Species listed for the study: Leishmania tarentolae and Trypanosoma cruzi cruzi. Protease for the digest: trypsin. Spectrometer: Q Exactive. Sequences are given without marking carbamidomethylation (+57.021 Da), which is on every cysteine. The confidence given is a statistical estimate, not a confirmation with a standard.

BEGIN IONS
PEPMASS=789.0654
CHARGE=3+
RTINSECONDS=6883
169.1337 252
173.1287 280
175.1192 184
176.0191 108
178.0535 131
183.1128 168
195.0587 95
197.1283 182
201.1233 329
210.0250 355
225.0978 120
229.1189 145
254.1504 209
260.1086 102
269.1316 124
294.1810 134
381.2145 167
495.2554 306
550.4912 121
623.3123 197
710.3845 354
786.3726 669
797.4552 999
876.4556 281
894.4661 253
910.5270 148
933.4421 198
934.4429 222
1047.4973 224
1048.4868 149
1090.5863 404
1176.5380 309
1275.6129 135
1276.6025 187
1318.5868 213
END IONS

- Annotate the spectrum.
  169.1337 is int(PV-CO); 173.1287 is a2; 183.1128 is b2-H2O; 197.1283 is int(PV); 201.1233 is b2; 225.0978 is int(SH); 229.1189 is int(VE); 254.1504 is b3-H2O; 294.1810 is y2; 381.2145 is y3; 495.2554 is y4; 623.3123 is y5; 710.3845 is b7; 786.3726 is y6; 876.4556 is b9-H2O; 894.4661 is b9; 933.4421 is y7; 934.4429 is y7 13C; 1047.4973 is y8; 1090.5863 is b11; 1176.5380 is y9; 1275.6129 is y10

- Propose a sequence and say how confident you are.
  VTALSHTPSPVVENFYQNSFK
Probability: 99%
Close rivals: n/a

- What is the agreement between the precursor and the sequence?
  Calculated m/z: 789.0656; error: -0.3 ppm.

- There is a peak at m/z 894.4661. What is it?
  You are looking at b9 at m/z 894.4661, which corresponds to the first 9 residues (VTALSHTPS), charge 1+.

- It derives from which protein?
  ADP-ribosylglycohydrolase (LtaPh_2826700, A0A640KKD3, Leishmania tarentolae), residues 2 to 22.

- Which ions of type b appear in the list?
  b2, b7, b9 and b11.